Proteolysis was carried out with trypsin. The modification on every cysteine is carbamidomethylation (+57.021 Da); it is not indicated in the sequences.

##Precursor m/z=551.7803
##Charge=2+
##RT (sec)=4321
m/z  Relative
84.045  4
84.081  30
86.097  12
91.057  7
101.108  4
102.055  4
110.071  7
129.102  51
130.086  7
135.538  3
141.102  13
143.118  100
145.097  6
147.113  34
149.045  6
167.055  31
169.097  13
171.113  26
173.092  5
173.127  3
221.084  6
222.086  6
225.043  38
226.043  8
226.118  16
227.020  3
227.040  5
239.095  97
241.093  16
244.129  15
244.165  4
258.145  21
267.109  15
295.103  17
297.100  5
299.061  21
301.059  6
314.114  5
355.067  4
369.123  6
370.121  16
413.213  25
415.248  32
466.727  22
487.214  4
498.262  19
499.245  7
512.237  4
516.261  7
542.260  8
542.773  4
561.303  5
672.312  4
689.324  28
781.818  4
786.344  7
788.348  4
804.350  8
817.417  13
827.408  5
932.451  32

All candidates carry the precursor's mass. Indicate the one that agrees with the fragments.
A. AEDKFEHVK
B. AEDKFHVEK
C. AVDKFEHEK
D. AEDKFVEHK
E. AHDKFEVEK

C
Compare the matched b and y ions: 2 for A, 3 for B, 11 for C, 3 for D and 3 for E.

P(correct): 0.99
Ions assigned:
84.045	Imm-E-18
84.081	Imm-K-17
101.108	Imm-K
102.055	Imm-E
110.071	Imm-H
129.102	y1-18
130.086	y1-17
143.118	a2
147.113	y1
171.113	b2
258.145	a3
413.213	y3
466.727	y7^2+
516.261	y8^2+
542.260	y4
542.773	p-18^2+
561.303	b5
689.324	y5
817.417	y6
827.408	b7
932.451	y7